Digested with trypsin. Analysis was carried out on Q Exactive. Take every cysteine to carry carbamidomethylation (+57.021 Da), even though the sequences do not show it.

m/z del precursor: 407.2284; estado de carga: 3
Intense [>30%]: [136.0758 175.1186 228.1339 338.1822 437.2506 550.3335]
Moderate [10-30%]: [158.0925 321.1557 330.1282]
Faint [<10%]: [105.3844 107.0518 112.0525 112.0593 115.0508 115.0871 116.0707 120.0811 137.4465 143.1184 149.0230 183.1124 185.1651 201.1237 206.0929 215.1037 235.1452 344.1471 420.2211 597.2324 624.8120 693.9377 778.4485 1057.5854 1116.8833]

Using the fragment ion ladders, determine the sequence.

With m/z 407.2284 and charge 3+, the precursor has a neutral mass of 1218.663 Da.

y ladder (C-terminus first), start = water + proton (19.018):
y1 175.1186: +156.1008 = R
y2 338.1822: +163.0636 = Y
y3 437.2506: +99.0684 = V
y4 550.3335: +113.0829 = L/I
y6 778.4485: +228.1150 = possibly D + L/I, or E + V
What is left from the last y ion to MH+: 441.22 = a gap that this step does not resolve

b-ion series, N-terminus onward, starting at 1.007 (a proton):
b ion 115.0508: +114.0435 = maybe N, or G + G
b ion 228.1339: +113.0831 = L/I

Joining the ladders at b 228.1339 and y 778.4485: 214.10 = possibly D + V

Combined: <114.0435>L<214.10><228.1150>LVYR. These steps give only the mass of each gap. I and L are not distinguished.

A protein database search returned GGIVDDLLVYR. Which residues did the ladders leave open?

114.0435 = GG (calculated 114.043)
214.10 = VD (calculated 214.095)
228.1150 = DL (calculated 228.111)
Whole peptide: calculated 1218.661 Da, measured 1218.663.

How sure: 99%
Peak annotations: y1+ 175.1186; y2+ 338.1822; y3+ 437.2506; y4+ 550.3335; y6+ 778.4485; b2+ 115.0508; b3+ 228.1339; y1-NH3+ 158.0925; y2-NH3+ 321.1557; y3-NH3+ 420.2211; VD internal 215.1037; VDD internal 330.1282; DDL internal 344.1471; imm Y 136.0758